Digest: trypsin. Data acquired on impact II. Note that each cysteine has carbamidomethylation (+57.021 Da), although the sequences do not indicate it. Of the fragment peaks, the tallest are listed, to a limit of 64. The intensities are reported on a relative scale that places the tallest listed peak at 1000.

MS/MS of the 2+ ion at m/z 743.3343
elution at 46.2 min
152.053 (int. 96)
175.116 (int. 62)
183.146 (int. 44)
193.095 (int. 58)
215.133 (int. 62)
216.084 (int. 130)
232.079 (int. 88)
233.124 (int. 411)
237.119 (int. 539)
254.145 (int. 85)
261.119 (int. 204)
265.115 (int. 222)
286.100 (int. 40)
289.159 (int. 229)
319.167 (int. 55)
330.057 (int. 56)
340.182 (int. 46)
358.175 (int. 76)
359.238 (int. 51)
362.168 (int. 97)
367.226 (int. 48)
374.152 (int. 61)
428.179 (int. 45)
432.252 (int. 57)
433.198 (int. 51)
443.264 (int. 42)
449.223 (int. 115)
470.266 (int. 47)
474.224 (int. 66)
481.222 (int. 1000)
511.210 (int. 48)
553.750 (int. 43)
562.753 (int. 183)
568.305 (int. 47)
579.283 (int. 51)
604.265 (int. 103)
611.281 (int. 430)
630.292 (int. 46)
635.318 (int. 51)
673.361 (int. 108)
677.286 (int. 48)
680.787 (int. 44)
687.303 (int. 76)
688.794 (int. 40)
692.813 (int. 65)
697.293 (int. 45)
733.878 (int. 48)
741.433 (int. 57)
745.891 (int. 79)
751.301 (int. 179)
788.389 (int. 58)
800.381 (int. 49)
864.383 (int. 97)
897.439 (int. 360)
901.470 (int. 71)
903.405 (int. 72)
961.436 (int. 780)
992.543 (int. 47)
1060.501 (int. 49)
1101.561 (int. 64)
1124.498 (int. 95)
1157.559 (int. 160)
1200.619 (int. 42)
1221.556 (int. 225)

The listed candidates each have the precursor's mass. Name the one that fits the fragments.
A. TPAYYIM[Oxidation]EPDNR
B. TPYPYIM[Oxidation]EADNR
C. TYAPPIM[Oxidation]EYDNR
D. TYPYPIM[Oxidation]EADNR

Choice D (TYPYPIM[Oxidation]EADNR).

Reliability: 99%
Assignments: {"175.116": "y1", "289.159": "y2", "604.265": "y5", "751.301": "y6", "864.383": "y7", "961.436": "y8", "481.222": "y8^2+", "1124.498": "y9", "562.753": "y9^2+", "1221.556": "y10", "611.281": "y10^2+", "692.813": "y11^2+", "265.115": "b2", "362.168": "b3", "687.303": "y6-CH4SO", "800.381": "y7-CH4SO", "897.439": "y8-CH4SO", "449.223": "y8-CH4SO^2+", "1060.501": "y9-CH4SO", "553.750": "y9-H2O^2+", "1157.559": "y10-CH4SO", "579.283": "y10-CH4SO^2+", "237.119": "a2", "358.175": "PYP internal"}